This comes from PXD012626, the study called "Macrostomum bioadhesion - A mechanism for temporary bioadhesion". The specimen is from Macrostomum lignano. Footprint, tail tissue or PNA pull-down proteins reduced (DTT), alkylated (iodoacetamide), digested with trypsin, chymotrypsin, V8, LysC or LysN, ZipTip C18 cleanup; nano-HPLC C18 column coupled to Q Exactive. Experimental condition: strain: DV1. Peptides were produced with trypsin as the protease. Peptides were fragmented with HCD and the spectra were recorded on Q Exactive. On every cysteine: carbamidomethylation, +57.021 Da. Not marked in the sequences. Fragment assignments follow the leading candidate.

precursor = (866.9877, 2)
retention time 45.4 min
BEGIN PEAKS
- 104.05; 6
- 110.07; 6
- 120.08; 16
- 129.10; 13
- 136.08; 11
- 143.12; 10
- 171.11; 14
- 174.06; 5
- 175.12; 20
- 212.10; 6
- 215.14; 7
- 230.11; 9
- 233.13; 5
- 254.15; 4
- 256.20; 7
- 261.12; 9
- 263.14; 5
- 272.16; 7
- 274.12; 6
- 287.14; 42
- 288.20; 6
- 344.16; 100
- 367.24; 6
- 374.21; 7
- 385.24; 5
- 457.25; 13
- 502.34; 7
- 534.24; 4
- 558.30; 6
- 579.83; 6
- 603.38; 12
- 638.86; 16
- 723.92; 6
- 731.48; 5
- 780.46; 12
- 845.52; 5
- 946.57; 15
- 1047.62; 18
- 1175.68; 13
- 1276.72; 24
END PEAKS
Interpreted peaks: M immonium (104.05) | internal LG-CO (143.12) | internal LG (171.11) | b_1 (174.06) | y_1 (175.12) | internal TQ-H2O (212.10) | internal IT (215.14) | internal TQ (230.11) | internal GIT-H2O (254.15) | internal GIT (272.16) | b_2 (287.14) | y_2 (288.20) | b_3 (344.16) | internal LGIT (385.24) | b_4 (457.25) | y_4 (502.34) | b_5 (558.30) | y_10-NH3^2 (579.83) | y_5 (603.38) | y_11^2 (638.86) | y_13^2 (723.92) | y_6 (731.48) | y_14^2 (780.46) | y_7 (845.52) | y_8 (946.57) | y_9 (1047.62) | y_10 (1175.68) | y_11 (1276.72)
Best hit: (ac)-MLGITQTTNKTTLLR 0.99
Bonds covered: 13 of 14 | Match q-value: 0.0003 | Precursor neutral mass: 1731.961 Da